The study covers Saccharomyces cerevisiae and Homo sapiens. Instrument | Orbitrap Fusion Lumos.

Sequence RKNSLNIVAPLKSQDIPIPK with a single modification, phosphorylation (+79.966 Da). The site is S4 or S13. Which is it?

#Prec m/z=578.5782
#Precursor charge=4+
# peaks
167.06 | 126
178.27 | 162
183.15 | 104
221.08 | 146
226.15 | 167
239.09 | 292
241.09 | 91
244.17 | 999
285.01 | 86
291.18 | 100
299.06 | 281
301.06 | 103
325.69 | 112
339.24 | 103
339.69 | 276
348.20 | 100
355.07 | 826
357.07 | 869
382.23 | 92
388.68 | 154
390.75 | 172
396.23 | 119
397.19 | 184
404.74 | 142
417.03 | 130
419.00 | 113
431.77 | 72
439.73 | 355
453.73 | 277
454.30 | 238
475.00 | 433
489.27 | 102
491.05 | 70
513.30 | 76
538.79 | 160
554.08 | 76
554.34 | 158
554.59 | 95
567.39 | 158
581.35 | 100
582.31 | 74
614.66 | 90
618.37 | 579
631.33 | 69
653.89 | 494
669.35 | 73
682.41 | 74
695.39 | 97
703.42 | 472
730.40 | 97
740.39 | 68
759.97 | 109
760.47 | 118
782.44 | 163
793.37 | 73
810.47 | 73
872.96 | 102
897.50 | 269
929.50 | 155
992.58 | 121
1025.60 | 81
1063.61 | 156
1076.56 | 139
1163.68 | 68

y_11++ at 618.37, y_12++ at 653.89 and y_13++ at 703.42 can be matched with the modification on S4, but not with it on S13. Answer: S4 (RKNS(ph)LNIVAPLKSQDIPIPK).

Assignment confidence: confident, 99%
Fragment annotation: y_2-H2O at 226.15, y_2 at 244.17, b_5-H3PO4++ at 291.18, y_3-H2O at 339.24, b_6-H3PO4++ at 348.20, b_6-NH3++ at 388.68, b_6++ at 397.19, b_7-H3PO4++ at 404.74, b_7++ at 453.73, y_4 at 454.30, y_9++ at 513.30, b_9++ at 538.79, parent-H3PO4++++ at 554.08, int PLKSQ at 554.34, y_5 at 567.39, b_5-H3PO4 at 581.35, b_15+++ at 582.31, y_11++ at 618.37, y_12++ at 653.89, int PLKSQD at 669.35, y_6 at 682.41, b_6-H3PO4 at 695.39, y_13++ at 703.42, y_14++ at 759.97, y_14++ 13C at 760.47, b_6 at 793.37, y_7 at 810.47, b_15++ at 872.96, y_8 at 897.50, b_16++ at 929.50, y_9 at 1025.60, b_9 at 1076.56